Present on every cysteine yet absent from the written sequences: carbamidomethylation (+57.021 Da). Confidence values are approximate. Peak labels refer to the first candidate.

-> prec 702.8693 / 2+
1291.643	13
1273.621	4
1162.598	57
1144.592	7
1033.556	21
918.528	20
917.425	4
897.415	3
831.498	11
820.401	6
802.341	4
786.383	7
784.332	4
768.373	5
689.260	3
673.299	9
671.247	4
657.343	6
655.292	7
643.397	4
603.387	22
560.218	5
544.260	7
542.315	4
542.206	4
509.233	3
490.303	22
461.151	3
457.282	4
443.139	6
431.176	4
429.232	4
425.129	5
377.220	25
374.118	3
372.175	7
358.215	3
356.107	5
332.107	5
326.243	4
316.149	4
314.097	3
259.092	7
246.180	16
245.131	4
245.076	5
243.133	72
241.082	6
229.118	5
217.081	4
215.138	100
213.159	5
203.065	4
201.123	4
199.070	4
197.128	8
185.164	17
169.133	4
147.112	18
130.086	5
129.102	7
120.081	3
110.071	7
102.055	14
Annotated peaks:
- 147.11: y1 +K
- 246.18: y2 +V
- 377.22: y3 +M
- 490.30: y4 +L
- 603.39: y5 +L
- 831.50: y7 +EV
- 918.53: y8 +S
- 1033.56: y9 +D
- 1162.60: y10 +E
- 1291.64: y11 +E
- 243.13: b2 +LE
- 372.18: b3 +E
- 802.34: b7
- 129.10: y1-H2O
- 130.09: y1-NH3
- 1144.59: y10-H2O
- 1273.62: y11-H2O
- 784.33: b7-H2O
- 897.42: b8-H2O
- 215.14: a2
- 185.16: internal VL-CO
- 199.07: internal SE-H2O
- 201.12: internal EV-CO
- 203.07: internal DS
- 213.16: internal VL
- 217.08: internal SE
- 229.12: internal EV
- 241.08: internal EE-H2O
- 245.08: internal ED
- 245.13: internal LM
- 259.09: internal EE
- 314.10: internal EDS-H2O
- 316.15: internal SEV
- 326.24: internal VLL
- 332.11: internal EDS
- 356.11: internal EED-H2O
- 358.22: internal LLM
- 374.12: internal EED
- 429.23: internal SEVL
- 431.18: internal DSEV
- 457.28: internal VLLM
- 461.15: internal EEDS
- 102.06: E immonium
Top candidate: LEEDSEVLLMVK
Chance of being right: 99%
Alternative assignments: n/a
Molecular formula: C61H105N13O22S
Theoretical neutral mass: 1403.7218 Da
Share of listed intensity explained: 83%
Bonds covered: 10 of 11
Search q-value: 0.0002
Protein: Protein CutA homolog (LOC116297729, A0A6P8I2X6)
Position in protein: 78-89

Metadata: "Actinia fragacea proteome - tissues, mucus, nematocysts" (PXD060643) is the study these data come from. Organism of origin: Actinia fragacea. Sample conditions: extract: SDT buffer protein extract, trypsin digest. Proteins were digested with trypsin. The peptides were measured on Q Exactive HF.